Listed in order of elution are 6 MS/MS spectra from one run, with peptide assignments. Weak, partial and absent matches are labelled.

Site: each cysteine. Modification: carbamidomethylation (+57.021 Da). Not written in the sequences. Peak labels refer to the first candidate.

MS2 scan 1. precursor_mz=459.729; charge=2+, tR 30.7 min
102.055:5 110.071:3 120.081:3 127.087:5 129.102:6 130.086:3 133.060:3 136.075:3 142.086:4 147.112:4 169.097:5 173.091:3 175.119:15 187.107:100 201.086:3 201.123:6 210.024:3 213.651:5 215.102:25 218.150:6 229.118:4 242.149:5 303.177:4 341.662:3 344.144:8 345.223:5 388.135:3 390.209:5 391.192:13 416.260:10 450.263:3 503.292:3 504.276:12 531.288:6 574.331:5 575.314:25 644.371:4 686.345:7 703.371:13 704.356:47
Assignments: [(175.119, "y1"), (391.192, "y3"), (504.276, "y4"), (575.314, "y5"), (704.356, "y6"), (215.102, "b2"), (344.144, "b3"), (686.345, "y6-18"), (187.107, "a2"), (173.091, "EA-28 internal"), (201.086, "EA internal"), (201.123, "LS internal"), (229.118, "VE internal"), (102.055, "immonium E")]
Best match: DVEALSQ(deam)R [0.75]
Neutral mass: 917.443 Da

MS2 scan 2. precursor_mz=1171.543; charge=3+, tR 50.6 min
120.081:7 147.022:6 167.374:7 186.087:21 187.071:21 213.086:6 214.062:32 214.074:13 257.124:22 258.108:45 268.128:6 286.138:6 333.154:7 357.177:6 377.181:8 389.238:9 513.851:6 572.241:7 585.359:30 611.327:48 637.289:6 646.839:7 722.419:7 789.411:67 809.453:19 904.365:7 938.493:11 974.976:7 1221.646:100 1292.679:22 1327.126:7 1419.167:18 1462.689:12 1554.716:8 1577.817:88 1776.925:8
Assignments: [(389.238, "y3"), (585.359, "y5"), (722.419, "y6"), (809.453, "y7"), (938.493, "y8"), (1221.646, "y11"), (611.327, "y11^2"), (1292.679, "y12"), (646.839, "y12^2"), (1577.817, "y15"), (789.411, "y15^2"), (1776.925, "y17"), (974.976, "y19^2"), (1419.167, "y29^2"), (1462.689, "y30^2"), (186.087, "b2"), (257.124, "b3"), (572.241, "b6-17"), (187.071, "N(deam)A internal"), (268.128, "PTS-18 internal"), (286.138, "PTS internal"), (333.154, "FGQ internal"), (357.177, "PTSA internal"), (637.289, "PSVESH internal"), (120.081, "immonium F")]
Best match: NAAFGQSGGANSDSNSVGN(deam)AQPTSAPSVESHPVLEK [0.40] or NAAFGQSGGANSDSNSVGNAQ(deam)PTSAPSVESHPVLEK [0.15] or NAAFGQSGGAN(deam)SDSNSVGNAQPTSAPSVESHPVLEK [0.10] or NAAFGQSGGANSDSN(deam)SVGNAQPTSAPSVESHPVLEK [0.10]
Neutral mass: 3511.607 Da

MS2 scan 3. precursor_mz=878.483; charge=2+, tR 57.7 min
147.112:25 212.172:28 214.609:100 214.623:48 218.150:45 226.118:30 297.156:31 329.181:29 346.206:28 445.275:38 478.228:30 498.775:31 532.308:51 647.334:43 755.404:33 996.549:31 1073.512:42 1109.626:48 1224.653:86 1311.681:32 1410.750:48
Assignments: [(147.112, "y1"), (218.150, "y2"), (346.206, "y3"), (445.275, "y4"), (532.308, "y5"), (647.334, "y6"), (755.404, "b6"), (996.549, "b8"), (498.775, "b8^2"), (1109.626, "b9"), (1224.653, "b10"), (1311.681, "b11"), (1410.750, "b12"), (329.181, "y3-17")]
Best match: REEQIVQLLN(deam)SVQAK [0.99]
Molecular formula: C75H130N22O26; Organism: Mus musculus; Neutral mass: 1754.951 Da; Order taken from the database: R1-V6, Q7-L8

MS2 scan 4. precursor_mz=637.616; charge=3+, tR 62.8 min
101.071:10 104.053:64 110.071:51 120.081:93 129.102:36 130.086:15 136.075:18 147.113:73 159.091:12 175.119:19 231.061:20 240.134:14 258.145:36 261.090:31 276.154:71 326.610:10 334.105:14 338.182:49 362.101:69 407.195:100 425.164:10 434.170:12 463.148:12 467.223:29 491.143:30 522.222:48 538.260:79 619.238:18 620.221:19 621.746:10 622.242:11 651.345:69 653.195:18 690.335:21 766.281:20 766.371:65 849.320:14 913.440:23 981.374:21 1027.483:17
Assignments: [(175.119, "y1"), (338.182, "y2"), (467.223, "y3"), (538.260, "y4"), (651.345, "y5"), (766.371, "y6"), (913.440, "y7"), (1027.483, "y8"), (653.195, "b5-17"), (326.610, "b5-18^2"), (766.281, "b6-17"), (434.170, "b7-17^2"), (981.374, "b8-17"), (621.746, "b10-18^2"), (622.242, "b10-17^2"), (101.071, "a1"), (110.071, "immonium H"), (120.081, "immonium F"), (136.075, "immonium Y")]
Best match: QN(deam)EHCLTNFDLAEYR [0.95]
Molecular formula: C81H119N23O29S; Organism: Mus musculus; Neutral mass: 1909.826 Da; Order taken from the database: Q1-T7

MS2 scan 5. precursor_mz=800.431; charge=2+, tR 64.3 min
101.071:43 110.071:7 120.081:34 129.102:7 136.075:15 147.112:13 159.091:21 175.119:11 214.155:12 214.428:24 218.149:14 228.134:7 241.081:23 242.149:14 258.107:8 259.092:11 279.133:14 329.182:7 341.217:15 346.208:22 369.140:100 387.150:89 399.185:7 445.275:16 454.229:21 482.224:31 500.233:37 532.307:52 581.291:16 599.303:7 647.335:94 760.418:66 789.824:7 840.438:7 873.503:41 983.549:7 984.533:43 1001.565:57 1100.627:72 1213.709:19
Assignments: [(147.112, "y1"), (218.149, "y2"), (346.208, "y3"), (445.275, "y4"), (532.307, "y5"), (647.335, "y6"), (760.418, "y7"), (873.503, "y8"), (1001.565, "y9"), (1100.627, "y10"), (1213.709, "y11"), (259.092, "b2"), (387.150, "b3"), (500.233, "b4"), (599.303, "b5"), (840.438, "b7"), (129.102, "y1-18"), (329.182, "y3-17"), (983.549, "y9-18"), (984.533, "y9-17"), (241.081, "b2-18"), (369.140, "b3-18"), (482.224, "b4-18"), (581.291, "b5-18"), (214.155, "QI-28 internal"), (228.134, "VQ internal"), (242.149, "QI internal"), (258.107, "EQ internal"), (341.217, "QIV internal"), (101.071, "immonium Q")]
Best match: EEQIVQLLN(deam)SVQAK [0.99]
Molecular formula: C69H118N18O25; Organism: Mus musculus; Neutral mass: 1598.847 Da; Order taken from the database: none

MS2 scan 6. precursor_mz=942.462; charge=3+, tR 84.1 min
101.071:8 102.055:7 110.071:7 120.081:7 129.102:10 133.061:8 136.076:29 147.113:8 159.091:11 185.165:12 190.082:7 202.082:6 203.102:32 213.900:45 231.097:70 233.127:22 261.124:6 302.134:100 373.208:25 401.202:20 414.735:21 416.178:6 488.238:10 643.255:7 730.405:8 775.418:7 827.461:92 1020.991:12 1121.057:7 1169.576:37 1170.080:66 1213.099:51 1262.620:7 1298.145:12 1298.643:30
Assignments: [(147.113, "y1"), (730.405, "y8"), (827.461, "y9"), (1020.991, "y20^2"), (1121.057, "y22^2"), (1169.576, "y23^2"), (1213.099, "y24^2"), (1262.620, "y25^2"), (1298.145, "y26^2"), (231.097, "b2"), (302.134, "b3"), (401.202, "b4"), (488.238, "b5"), (129.102, "y1-18"), (203.102, "a2"), (373.208, "a4"), (202.082, "NS internal"), (101.071, "immonium Q"), (102.055, "immonium E"), (120.081, "immonium F"), (1170.080, "y23^2 13C"), (1298.643, "y26^2 13C")]
Best match: TEAVSPTVSQLSAVFENSEPPGALTSGK, carrying a sodium ion in place of a proton (+21.982 Da) at an undetermined site [0.40]
Neutral mass: 2824.364 Da

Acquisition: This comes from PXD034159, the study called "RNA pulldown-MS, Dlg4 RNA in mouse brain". In terms of species, the sample is from Mus musculus. The sample: material: brain lysate; extract: RNA pulldown eluate (biotin elution). Protein digestion was performed with trypsin. The data come from Q Exactive HF.